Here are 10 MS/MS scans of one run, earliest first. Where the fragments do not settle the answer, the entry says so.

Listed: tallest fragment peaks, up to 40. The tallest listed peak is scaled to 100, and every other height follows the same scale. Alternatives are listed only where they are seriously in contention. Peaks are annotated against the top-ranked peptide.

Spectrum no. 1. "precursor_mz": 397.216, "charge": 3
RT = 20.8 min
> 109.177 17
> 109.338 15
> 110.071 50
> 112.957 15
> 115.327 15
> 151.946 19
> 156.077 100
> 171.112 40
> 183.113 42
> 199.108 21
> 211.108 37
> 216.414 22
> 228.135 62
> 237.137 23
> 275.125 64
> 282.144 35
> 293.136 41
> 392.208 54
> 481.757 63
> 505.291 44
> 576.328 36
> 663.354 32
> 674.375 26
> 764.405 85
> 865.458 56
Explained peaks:
156.077  y1
293.136  y2
392.208  y3
505.291  y4
576.328  y5
663.354  y6
764.405  y7
865.458  y8
481.757  y9 2+
228.135  b2
275.125  y2-H2O
211.108  b2-NH3
171.112  internal PT-CO
199.108  internal PT
237.137  internal VH
110.071  immonium H
Candidates:
* INPTTSAIVHH	very high, 99%
Calculated monoisotopic mass: 1188.6251 Da; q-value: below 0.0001

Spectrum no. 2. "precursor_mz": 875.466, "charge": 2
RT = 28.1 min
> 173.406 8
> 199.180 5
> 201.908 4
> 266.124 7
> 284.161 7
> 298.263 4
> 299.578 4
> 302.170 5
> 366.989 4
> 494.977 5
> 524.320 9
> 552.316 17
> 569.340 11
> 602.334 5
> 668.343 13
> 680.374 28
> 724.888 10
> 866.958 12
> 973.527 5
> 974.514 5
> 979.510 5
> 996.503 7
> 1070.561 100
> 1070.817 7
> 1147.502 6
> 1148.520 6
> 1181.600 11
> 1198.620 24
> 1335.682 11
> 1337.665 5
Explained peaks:
1070.561  y10
1198.620  y11
1335.682  y12
668.343  y12 2+
724.888  y13 2+
302.170  b3
552.316  b5
680.374  b6
1181.600  y11-NH3
284.161  b3-H2O
524.320  a5
866.958  prec-NH3 2+
266.124  internal HQ
Candidates:
* TSLLHQPSNAINDALR	high, 90%
Calculated monoisotopic mass: 1748.9169 Da; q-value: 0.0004

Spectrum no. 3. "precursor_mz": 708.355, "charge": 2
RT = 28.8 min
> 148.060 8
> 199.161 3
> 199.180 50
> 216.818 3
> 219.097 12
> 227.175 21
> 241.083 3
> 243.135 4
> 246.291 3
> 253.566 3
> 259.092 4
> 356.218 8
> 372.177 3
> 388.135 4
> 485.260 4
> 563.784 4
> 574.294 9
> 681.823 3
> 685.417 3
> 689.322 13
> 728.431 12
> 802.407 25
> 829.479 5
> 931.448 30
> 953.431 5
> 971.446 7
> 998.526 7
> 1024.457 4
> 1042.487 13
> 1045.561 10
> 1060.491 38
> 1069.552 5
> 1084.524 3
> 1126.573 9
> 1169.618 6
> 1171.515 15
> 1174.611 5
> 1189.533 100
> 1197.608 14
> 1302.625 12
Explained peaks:
148.060  y1
219.097  y2
574.294  y6
689.322  y7
802.407  y8
931.448  y9
1060.491  y10
1189.533  y11
1302.625  y12
227.175  b2
356.218  b3
485.260  b4
1069.552  b9
1126.573  b10
1197.608  b11
1042.487  y10-H2O
1171.515  y11-H2O
199.180  a2
1169.618  a11
241.083  internal EE-H2O
243.135  internal IE
259.092  internal EE
372.177  internal IEE
388.135  internal EEE
Candidates:
* IIEEELDRAGAAE	very high, 99%
Calculated monoisotopic mass: 1414.6940 Da; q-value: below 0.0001

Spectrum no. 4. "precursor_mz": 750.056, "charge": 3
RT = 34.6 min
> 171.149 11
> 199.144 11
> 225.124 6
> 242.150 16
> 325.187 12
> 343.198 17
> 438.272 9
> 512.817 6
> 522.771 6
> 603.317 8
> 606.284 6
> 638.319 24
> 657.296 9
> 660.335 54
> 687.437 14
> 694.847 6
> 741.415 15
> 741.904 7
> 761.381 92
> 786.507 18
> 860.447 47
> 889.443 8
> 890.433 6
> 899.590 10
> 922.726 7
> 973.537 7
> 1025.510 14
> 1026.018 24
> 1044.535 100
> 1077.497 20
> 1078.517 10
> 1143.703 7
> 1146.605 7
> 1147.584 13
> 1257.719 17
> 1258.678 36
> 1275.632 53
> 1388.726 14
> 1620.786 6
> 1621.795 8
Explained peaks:
603.317  y5
660.335  y6
761.381  y7
860.447  y8
973.537  y9
1620.786  y14
1025.510  y18 2+
199.144  b2
1146.605  b10
1275.632  b11
638.319  b11 2+
1388.726  b12
171.149  a2
1026.018  y18 2+ isotope
1621.795  y14 isotope
Candidates:
* VVGMLKPEYEEIVTGEAEVR	high, 90%
Calculated monoisotopic mass: 2247.1457 Da; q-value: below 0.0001

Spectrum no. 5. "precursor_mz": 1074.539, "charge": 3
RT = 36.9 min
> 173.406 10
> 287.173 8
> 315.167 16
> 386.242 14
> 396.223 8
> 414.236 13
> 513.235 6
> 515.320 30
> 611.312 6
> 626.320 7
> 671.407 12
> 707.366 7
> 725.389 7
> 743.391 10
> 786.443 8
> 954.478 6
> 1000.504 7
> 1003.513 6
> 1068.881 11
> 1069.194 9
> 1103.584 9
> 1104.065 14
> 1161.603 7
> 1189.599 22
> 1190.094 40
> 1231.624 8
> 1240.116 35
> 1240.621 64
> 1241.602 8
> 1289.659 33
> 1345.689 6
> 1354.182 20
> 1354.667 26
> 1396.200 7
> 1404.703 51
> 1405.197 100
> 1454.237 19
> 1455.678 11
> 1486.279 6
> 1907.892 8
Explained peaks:
515.320  y5
671.407  y7
786.443  y8
1003.513  y19 2+
1103.584  y21 2+
1189.599  y23 2+
1240.116  y24 2+
1289.659  y25 2+
1354.182  y26 2+
1404.703  y27 2+
1454.237  y28 2+
315.167  b4
414.236  b5
743.391  b8
287.173  y3-H2O
1231.624  y24-NH3 2+
1345.689  y26-NH3 2+
1396.200  y27-NH3 2+
396.223  b5-H2O
626.320  b7-H2O
725.389  b8-H2O
386.242  a5
1068.881  prec-NH3 3+
1190.094  y23 2+ isotope
1240.621  y24 2+ isotope
1405.197  y27 2+ isotope
Candidates:
* GSGLVTEVTGDSIVVDYDKGQTDVN(deam)GVPLGTK	high, 90%
Calculated monoisotopic mass: 3220.5987 Da; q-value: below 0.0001

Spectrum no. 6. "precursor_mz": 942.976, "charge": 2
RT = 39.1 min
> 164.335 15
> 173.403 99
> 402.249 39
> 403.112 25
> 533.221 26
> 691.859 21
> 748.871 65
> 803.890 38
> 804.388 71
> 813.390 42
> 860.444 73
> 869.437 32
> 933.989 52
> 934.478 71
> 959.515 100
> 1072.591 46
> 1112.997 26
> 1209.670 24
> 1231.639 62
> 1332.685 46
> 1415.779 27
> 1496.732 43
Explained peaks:
402.249  y4
860.444  y8
959.515  y9
1072.591  y10
1209.670  y11
1496.732  y14
748.871  y14 2+
869.437  y16 2+
803.890  y15-H2O 2+
804.388  y15-NH3 2+
933.989  prec-H2O 2+
934.478  prec-NH3 2+
Candidates:
* FLQN(deam)GDHIVSEIEGIGR	high, 90%
Calculated monoisotopic mass: 1883.9377 Da

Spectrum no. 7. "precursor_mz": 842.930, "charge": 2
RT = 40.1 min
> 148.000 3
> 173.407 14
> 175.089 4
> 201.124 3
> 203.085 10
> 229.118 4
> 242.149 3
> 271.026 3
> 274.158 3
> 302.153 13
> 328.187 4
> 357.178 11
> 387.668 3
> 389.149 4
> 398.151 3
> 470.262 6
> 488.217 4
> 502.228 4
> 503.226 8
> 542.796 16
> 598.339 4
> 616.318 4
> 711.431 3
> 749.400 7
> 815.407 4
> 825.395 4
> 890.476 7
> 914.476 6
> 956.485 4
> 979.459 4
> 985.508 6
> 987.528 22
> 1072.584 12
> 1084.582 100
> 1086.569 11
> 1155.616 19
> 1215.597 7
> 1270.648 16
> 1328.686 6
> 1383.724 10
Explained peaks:
503.226  y4
815.407  y7
914.476  y8
985.508  y9
1086.569  y10
1215.597  y11
1328.686  y12
229.118  b2
357.178  b3
470.262  b4
201.124  a2
Candidates:
* VEQLETAVQALHEAF	very high, 99%
Calculated monoisotopic mass: 1683.8468 Da; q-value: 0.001

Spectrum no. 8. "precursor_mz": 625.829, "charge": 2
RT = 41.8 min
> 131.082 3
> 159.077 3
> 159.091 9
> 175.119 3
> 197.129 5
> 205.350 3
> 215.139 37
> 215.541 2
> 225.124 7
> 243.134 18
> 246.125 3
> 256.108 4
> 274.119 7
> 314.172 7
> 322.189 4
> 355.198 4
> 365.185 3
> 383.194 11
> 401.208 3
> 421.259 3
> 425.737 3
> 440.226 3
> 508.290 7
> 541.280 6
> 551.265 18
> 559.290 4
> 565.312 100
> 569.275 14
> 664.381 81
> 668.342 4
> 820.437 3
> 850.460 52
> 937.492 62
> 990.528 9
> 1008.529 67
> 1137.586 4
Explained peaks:
175.119  y1
322.189  y2
421.259  y3
508.290  y4
565.312  y5
664.381  y6
850.460  y7
425.737  y7 2+
937.492  y8
1008.529  y9
243.134  b2
314.172  b3
401.208  b4
990.528  y9-H2O
225.124  b2-H2O
383.194  b4-H2O
569.275  b5-H2O
668.342  b6-H2O
215.139  a2
131.082  internal AS-CO
159.077  internal AS
246.125  internal SW-CO
256.108  internal SW-H2O
274.119  internal SW
159.091  immonium W
Candidates:
* ELASWVGSVFR	very high, 99%
Calculated monoisotopic mass: 1249.6455 Da; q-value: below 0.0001

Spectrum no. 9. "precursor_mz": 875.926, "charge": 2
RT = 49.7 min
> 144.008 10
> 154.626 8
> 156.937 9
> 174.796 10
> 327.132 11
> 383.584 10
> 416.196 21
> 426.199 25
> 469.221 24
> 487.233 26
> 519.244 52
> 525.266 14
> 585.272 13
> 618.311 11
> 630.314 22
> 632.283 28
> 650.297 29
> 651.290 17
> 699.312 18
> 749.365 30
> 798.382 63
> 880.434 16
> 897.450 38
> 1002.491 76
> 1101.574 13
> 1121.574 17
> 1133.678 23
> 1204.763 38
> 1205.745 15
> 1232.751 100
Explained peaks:
630.314  y6
1002.491  y10
1101.574  y11
416.196  b4
487.233  b5
650.297  b6
749.365  b7
469.221  b5-H2O
632.283  b6-H2O
327.132  internal PDN
426.199  internal PDNV
525.266  internal PDNVV
585.272  internal PGAFPD
Candidates:
* SAWAAYVPGAFPDNVVS	high, 90%
Calculated monoisotopic mass: 1749.8362 Da; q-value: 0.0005

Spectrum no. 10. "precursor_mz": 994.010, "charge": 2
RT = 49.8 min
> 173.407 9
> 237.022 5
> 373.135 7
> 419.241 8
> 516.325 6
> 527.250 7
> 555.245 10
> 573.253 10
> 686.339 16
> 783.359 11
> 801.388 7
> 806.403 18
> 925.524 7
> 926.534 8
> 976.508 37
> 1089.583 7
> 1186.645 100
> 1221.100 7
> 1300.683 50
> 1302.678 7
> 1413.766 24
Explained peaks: no ion series assigned
Candidates: none found

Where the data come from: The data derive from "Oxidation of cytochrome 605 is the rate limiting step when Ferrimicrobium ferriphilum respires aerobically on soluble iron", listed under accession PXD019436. In terms of species, the sample is from Ferrimicrobium acidiphilum DSM 19497. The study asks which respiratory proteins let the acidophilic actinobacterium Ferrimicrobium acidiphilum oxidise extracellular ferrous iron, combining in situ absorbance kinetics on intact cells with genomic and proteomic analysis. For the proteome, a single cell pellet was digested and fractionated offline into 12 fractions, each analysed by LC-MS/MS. Experimental condition: strain: DSM 19497; material: cells. The proteins were cleaved with trypsin. Fragmentation: HCD; instrument: Orbitrap Fusion.